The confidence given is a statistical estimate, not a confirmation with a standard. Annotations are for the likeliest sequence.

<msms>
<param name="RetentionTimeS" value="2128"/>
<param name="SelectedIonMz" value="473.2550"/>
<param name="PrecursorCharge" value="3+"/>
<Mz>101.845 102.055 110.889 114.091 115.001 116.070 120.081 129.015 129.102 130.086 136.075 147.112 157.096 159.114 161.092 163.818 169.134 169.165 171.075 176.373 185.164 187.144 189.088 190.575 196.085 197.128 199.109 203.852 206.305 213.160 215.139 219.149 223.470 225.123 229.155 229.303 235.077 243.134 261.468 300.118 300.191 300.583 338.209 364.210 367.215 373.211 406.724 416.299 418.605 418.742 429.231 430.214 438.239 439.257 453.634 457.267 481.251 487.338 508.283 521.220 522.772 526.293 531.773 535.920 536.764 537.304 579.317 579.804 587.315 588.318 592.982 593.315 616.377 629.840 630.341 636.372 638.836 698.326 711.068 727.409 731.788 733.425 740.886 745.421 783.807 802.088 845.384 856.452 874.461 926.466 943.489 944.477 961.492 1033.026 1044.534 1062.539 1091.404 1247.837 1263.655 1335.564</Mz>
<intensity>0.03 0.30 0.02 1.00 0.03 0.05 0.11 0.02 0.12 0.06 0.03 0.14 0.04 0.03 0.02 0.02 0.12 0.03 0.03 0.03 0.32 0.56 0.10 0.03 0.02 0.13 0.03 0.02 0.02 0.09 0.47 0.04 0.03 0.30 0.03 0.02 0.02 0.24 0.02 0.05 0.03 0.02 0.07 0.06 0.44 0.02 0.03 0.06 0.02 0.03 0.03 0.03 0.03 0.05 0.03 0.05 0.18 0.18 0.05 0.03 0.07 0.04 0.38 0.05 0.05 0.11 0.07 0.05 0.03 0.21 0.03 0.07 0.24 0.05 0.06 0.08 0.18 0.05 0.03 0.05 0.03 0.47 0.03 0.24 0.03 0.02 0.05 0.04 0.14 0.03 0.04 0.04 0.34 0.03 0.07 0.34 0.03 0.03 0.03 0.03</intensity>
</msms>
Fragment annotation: imm. E at 102.06, a1 at 114.09, y1-H2O at 129.10, y1-NH3 at 130.09, y1 at 147.11, int. TS-CO at 161.09, int. TS-H2O at 171.08, int. TS at 189.09, a2 at 215.14, b2-H2O at 225.12, b2 at 243.13, b3-H2O at 338.21, y6-H2O²⁺ at 364.21, y6²⁺ at 373.21, y3 at 416.30, b4-H2O at 439.26, b4 at 457.27, y8²⁺ at 481.25, y4 at 487.34, y9-H2O²⁺ at 522.77, b5-H2O at 526.29, y9²⁺ at 531.77, y10-H2O²⁺ at 579.32, y10-NH3²⁺ at 579.80, y10²⁺ at 588.32, y5 at 616.38, y11-H2O²⁺ at 629.84, y11-H2O²⁺ M+1 at 630.34, y11²⁺ at 638.84, y6-H2O at 727.41, y6 at 745.42, y7-H2O at 856.45, y7 at 874.46, y8-H2O at 943.49, y8-NH3 at 944.48, y8 at 961.49, y9-H2O at 1044.53, y9 at 1062.54
Matches:
* [Acetyl]-VTLTSEEEARLK | 99%
PTMs: acetylation on the N-terminus
Mass error: -2.0 ppm
Matched intensity: 60%
Backbone bonds with an ion: 10 of 11

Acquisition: The sample was prepared from Homo sapiens. Proteins were proteolysed with trypsin. Fragmentation was carried out by HCD.